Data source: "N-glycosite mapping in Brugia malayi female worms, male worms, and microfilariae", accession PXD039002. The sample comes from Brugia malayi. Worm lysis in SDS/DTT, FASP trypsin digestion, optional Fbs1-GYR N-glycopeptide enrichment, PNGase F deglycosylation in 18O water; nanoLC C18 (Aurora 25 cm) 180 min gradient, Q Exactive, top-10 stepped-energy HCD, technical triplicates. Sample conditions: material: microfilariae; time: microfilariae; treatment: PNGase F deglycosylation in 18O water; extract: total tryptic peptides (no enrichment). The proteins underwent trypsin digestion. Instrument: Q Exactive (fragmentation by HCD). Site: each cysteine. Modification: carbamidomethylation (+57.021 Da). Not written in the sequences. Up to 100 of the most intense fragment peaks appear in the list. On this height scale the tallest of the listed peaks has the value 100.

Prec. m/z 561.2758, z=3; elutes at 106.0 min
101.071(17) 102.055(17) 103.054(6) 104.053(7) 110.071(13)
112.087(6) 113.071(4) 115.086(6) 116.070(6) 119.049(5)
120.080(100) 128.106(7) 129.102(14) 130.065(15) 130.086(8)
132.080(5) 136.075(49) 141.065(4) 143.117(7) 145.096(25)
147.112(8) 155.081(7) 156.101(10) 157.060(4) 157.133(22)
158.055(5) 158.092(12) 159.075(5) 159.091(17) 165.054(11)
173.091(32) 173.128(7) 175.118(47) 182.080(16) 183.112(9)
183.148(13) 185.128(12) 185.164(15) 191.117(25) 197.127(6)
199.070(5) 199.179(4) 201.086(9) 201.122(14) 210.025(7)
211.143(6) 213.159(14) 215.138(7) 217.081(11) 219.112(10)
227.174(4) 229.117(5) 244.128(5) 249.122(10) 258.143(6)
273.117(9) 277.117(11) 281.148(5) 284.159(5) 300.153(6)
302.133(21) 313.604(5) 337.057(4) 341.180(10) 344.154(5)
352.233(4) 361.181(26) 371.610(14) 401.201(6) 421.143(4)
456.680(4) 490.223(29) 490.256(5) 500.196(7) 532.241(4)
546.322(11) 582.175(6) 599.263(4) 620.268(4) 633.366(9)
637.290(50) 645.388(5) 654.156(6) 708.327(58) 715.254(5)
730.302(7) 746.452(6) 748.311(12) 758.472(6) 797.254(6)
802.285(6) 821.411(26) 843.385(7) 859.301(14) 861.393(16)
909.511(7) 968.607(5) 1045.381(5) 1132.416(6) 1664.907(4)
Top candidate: TAEVMSEILAFEADR, 99%
Chemical formula: C72H116N18O26S | Cleavages seen: 11 of 14 | Protein: V-type proton ATPase subunit (Bma-vha-16, A0A1I9G668) | Position in protein: 230-244 | Protein's organism: Brugia malayi | Residues whose order the peaks leave open: T1-A2, S6-E7, A13-D14
Marked peaks: {"102.055": "imm E", "104.053": "imm M", "112.087": "imm R-NH3", "120.080": "imm F", "145.096": "a2", "155.081": "b2-H2O", "157.133": "int(LA-CO)", "158.092": "y1-NH3", "173.091": "b2", "175.118": "y1", "185.128": "int(LA)", "191.117": "int(AF-CO)", "199.070": "int(SE-H2O)", "199.179": "int(IL-CO)", "201.086": "int(AE)", "201.122": "int(EV-CO)", "217.081": "int(SE)", "219.112": "int(AF)", "227.174": "int(IL)", "229.117": "int(EV)", "249.122": "int(FE-CO)", "273.117": "y2-NH3", "277.117": "int(FE)", "300.153": "int(AEV)", "302.133": "b3", "344.154": "y3-NH3", "361.181": "y3", "401.201": "b4", "490.223": "y4", "532.241": "b5", "620.268": "y5-NH3", "637.290": "y5", "708.327": "y6", "730.302": "b7-H2O", "748.311": "b7", "821.411": "y7", "843.385": "b8-H2O", "861.393": "b8"}